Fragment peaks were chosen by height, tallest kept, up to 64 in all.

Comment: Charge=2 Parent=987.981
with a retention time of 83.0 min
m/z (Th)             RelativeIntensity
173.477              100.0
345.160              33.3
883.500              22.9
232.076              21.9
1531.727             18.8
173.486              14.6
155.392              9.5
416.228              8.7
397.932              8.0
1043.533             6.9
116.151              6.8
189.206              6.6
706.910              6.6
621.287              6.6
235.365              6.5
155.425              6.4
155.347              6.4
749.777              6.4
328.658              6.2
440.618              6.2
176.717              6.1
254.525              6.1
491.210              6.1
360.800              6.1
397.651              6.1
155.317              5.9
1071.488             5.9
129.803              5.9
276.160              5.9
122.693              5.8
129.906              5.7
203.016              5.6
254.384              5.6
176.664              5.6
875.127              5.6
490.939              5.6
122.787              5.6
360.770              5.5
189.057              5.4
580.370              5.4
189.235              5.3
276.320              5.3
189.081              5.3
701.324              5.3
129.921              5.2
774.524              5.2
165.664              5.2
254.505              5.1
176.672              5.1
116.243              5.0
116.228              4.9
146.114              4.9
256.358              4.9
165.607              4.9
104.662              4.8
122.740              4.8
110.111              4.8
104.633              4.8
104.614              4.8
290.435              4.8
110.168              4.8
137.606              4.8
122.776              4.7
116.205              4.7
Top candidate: C[+57.0215]AIVTC[+57.0215]GGLC[+57.0215]PGINDVIR
Assignment confidence: fairly high, 90%
Mods: carbamidomethylation on C1, carbamidomethylation on C6 and carbamidomethylation on C10
Formula: C81H139N25O26S3
Backbone bonds with an ion: 5 of 17
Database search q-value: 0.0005
Protein: ATP-dependent 6-phosphofructokinase (pfkA, Q72AD6)
Protein's organism: Nitratidesulfovibrio vulgaris
Order not shown by the fragments: C1-A2, T5-L9, P11-R18
Matched peaks:
m/z 883.500: y8+
m/z 1043.533: y9+
m/z 1531.727: y14+
m/z 232.076: b2+
m/z 345.160: b3+

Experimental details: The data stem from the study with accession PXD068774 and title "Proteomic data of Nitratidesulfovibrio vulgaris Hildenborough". The sample was obtained from Nitratidesulfovibrio vulgaris str. Hildenborough. Experimental condition: strain: Hildenborough DSM 644; material: whole cell pellet; treatment: no sulfamethoxazole; dose: 0 µM; medium: hydrogen, acetate, sulfate; time: day 31, late stationary phase; extract: tryptic digest of crude extract. Proteolytic enzyme: trypsin. Instrument = Orbitrap Fusion; fragmentation = HCD.